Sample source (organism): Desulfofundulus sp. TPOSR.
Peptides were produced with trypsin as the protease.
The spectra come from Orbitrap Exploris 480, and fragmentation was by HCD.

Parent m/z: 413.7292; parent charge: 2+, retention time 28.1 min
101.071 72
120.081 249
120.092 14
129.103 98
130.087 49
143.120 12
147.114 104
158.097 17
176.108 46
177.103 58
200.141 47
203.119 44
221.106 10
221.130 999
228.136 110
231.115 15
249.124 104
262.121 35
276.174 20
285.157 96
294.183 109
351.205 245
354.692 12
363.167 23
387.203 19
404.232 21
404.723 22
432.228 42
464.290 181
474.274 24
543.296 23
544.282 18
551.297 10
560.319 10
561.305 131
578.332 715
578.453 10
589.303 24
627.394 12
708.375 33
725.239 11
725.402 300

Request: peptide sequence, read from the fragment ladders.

A precursor at m/z 413.7292 with charge 2+ means a neutral mass of 825.444 Da.

From a start of water plus a proton (19.018), the y ions read from the C-terminal end:
y1 147.114: +128.096 = K
y2 294.183: +147.069 = F
y3 351.205: +57.022 = G
y4 464.290: +113.085 = L/I
y5 578.332: +114.042 = N
y6 725.402: +147.070 = F
The whole peptide (MH+) lies 101.05 above the last y ion, matching T

Reading the b ions from the N-terminus, with a proton (1.007) as the start:
b2 249.124: +248.117 = maybe F + T; order not shown
b3 363.167: +114.043 = N

Assigned peptide TFNLGFK, theoretical mass 825.438 Da. Note that the steps do not separate L from I.

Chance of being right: 99%
Fragment ions: 120.081 = immonium F, 129.103 = y1-H2O, 130.087 = y1-NH3, 147.114 = y1, 200.141 = internal NL-CO, 221.130 = a2, 228.136 = internal NL, 231.115 = b2-H2O, 249.124 = b2, 262.121 = internal FN, 276.174 = y2-H2O, 285.157 = internal NLG, 294.183 = y2, 351.205 = y3, 354.692 = y6-NH3²⁺, 363.167 = b3, 404.723 = precursor-H2O²⁺, 432.228 = internal FNLG, 464.290 = y4, 561.305 = y5-NH3, 578.332 = y5, 708.375 = y6-NH3, 725.402 = y6